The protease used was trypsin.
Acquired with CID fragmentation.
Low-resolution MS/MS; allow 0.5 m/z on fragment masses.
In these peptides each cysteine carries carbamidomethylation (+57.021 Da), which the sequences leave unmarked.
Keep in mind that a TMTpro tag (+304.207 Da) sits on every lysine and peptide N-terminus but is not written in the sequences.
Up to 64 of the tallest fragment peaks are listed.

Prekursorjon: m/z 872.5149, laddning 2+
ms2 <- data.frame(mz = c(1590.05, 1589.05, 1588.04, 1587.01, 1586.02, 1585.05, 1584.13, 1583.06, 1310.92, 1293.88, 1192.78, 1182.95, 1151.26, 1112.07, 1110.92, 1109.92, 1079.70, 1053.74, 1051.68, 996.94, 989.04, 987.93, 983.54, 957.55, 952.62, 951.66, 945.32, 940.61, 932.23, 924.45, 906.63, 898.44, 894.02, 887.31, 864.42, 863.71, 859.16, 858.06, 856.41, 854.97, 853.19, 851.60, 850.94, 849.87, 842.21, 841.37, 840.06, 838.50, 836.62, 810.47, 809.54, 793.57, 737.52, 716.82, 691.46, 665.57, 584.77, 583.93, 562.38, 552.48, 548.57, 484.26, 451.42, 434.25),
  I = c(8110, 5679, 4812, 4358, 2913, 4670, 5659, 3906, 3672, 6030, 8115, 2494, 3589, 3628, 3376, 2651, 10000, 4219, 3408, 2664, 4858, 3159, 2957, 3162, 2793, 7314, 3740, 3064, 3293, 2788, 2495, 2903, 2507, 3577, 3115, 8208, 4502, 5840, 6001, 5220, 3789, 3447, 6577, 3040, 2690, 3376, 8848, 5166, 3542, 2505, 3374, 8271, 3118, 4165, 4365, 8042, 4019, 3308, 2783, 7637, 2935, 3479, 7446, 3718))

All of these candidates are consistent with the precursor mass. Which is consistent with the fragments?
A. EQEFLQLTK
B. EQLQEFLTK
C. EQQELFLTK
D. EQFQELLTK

Answer: A
Per candidate, the matched b and y ions number 16 for A, 11 for B, 11 for C and 10 for D.

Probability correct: 99%
Ion assignments:
  434.25 b1
  451.42 y1
  552.48 y2
  562.38 b2
  665.57 y3
  691.46 b3
  793.57 y4
  838.50 b4
  863.71 p-H2O 2+
  906.63 y5
  951.66 b5
  952.62 b5 isotope
  1053.74 y6
  1079.70 b6
  1182.95 y7
  1192.78 b7
  1293.88 b8
  1310.92 y8